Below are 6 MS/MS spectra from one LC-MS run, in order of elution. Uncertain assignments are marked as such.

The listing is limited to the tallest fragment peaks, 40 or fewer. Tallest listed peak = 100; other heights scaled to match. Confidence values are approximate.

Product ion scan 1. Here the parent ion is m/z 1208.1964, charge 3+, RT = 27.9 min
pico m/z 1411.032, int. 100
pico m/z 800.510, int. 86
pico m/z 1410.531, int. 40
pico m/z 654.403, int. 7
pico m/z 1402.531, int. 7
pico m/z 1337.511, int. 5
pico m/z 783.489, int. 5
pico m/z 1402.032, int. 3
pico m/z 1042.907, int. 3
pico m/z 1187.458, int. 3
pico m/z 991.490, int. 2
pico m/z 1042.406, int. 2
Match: unassigned

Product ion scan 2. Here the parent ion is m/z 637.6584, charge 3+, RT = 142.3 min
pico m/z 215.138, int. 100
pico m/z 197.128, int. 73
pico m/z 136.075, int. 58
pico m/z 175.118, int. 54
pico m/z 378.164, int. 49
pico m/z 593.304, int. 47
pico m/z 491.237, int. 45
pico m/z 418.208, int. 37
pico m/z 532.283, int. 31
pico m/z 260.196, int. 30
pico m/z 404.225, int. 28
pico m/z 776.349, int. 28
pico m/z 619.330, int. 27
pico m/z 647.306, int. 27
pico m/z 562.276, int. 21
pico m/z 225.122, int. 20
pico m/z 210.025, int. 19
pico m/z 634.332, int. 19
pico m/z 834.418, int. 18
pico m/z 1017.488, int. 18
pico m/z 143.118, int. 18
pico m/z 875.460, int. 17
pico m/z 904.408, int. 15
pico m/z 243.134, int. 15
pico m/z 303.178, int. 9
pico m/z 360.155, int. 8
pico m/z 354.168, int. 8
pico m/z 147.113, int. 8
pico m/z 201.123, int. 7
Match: no peptide assigned

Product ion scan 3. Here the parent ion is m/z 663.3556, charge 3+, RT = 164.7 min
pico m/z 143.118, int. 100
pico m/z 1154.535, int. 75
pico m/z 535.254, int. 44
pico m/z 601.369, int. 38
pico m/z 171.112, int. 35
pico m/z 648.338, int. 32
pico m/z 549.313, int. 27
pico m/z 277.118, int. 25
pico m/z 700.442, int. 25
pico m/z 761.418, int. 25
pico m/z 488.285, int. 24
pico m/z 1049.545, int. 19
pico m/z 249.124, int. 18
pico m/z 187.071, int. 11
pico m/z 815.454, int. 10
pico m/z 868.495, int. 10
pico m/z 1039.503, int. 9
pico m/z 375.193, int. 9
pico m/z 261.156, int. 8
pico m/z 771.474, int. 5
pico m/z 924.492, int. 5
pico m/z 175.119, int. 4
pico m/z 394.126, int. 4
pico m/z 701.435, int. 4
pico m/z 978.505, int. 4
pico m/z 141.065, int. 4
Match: ADGSIIRFDGNAAVLLNNK
Assignment confidence: highly likely
Not ruled out: none close
Modifications: none
Cleavages seen: 7 of 18
Ion assignments: y5 at 601.369; y6 at 700.442; y4 at 488.285; b2 at 187.071; y3 at 375.193; y2 at 261.156; y7 at 771.474
Apparently also in the isolation window: AVDDYLIC(cam)LDK/2 at m/z 662.83, with b2 at 171.112; y4 at 535.254; y5 at 648.338; y7 at 924.492; y9 at 1154.535

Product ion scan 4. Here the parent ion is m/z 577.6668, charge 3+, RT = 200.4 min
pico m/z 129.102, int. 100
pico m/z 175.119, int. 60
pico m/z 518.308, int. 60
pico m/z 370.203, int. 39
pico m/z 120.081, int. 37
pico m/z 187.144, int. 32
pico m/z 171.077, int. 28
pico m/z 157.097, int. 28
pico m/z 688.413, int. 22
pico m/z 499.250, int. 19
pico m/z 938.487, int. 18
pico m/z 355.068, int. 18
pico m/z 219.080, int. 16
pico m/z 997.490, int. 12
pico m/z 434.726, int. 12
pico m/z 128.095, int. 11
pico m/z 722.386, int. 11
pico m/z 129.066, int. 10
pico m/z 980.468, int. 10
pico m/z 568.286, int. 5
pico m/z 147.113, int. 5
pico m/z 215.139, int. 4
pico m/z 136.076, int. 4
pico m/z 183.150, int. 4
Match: unknown

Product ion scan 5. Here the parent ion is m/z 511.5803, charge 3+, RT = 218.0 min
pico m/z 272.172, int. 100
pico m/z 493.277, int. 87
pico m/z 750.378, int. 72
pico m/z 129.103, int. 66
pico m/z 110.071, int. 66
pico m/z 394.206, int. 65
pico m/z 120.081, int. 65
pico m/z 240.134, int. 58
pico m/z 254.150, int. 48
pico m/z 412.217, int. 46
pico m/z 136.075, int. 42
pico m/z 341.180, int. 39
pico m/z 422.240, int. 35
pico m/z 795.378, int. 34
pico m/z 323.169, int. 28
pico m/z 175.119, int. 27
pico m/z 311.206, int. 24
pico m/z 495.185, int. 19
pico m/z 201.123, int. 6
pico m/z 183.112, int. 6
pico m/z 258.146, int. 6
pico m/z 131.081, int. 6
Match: no peptide assigned

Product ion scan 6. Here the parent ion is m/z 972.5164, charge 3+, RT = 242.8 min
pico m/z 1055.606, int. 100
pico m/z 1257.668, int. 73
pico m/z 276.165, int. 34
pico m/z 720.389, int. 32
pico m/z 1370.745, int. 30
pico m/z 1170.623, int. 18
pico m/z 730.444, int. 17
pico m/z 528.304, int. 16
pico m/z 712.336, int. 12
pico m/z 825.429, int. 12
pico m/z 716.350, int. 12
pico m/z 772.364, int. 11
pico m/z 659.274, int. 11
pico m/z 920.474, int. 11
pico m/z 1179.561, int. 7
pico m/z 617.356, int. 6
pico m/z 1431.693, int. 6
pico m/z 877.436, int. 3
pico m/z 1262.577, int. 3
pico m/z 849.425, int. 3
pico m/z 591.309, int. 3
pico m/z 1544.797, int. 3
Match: none found

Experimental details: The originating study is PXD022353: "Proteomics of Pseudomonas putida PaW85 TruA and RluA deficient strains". Sample source (organism): Pseudomonas putida KT2440. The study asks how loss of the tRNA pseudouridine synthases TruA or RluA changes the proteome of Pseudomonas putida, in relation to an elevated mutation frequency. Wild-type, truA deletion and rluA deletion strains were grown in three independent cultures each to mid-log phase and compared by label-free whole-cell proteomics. Sample conditions: strain: PaW85 (KT2440 isogenic); material: whole cells; genotype: wild type; medium: M9 glucose + casamino acids; time: mid-log phase. Proteolysis: trypsin. For these measurements the instrument was LTQ Orbitrap XL.